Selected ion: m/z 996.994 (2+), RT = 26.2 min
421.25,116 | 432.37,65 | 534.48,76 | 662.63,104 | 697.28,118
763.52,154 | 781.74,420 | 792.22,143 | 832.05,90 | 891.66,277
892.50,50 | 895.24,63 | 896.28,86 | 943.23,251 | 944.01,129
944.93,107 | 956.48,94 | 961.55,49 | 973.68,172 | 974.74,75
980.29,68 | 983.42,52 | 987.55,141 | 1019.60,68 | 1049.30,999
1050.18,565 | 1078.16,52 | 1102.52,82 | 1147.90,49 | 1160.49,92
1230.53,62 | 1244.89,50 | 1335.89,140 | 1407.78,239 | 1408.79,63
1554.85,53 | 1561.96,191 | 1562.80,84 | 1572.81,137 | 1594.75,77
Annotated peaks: 421.25 [y3 +FVR] | 534.48 [y4 +I] | 662.63 [y6 +GA] | 763.52 [y7 +T] | 891.66 [y8 +Q] | 1019.60 [y9 +Q] | 1147.90 [y10 +Q] | 1335.89 [y12 +ST] | 1561.96 [y14 +PE] | 781.74 [y14++] | 832.05 [y15++ +T] | 896.28 [y16++ +Q] | 961.55 [y17++ +M] | 432.37 [b4] | 1102.52 [b10] | 1230.53 [b11 +Q] | 1572.81 [b15] | 956.48 [b9-H2O] | 1554.85 [b15-H2O] | 892.50 [y8 isotope] | 1562.80 [y14 isotope]
Candidates:
1) AMQTPESTQQQTGAIFVR (secure)
PTMs: none; Chemical formula: C84H137N25O29S; Monoisotopic mass: 1991.9735 Da; Bonds covered: 12 of 17; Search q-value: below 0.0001; Source protein: ABC transporter (B2M23_09075, A0AAC9QU05)

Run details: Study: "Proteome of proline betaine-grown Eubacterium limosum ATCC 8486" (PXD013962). Organism: Eubacterium limosum. The study asks which enzymes let the human gut acetogen Eubacterium limosum demethylate proline betaine to N-methyl proline. Cells grown on defined medium with proline betaine were profiled by proteomics, and the proteomes were compared with lactate-grown cells to find the proline betaine:tetrahydrofolate methyltransferase system. Proteolytic enzyme: trypsin. The instrument in this experiment was Orbitrap Fusion. Fragment tolerance: 0.5 m/z.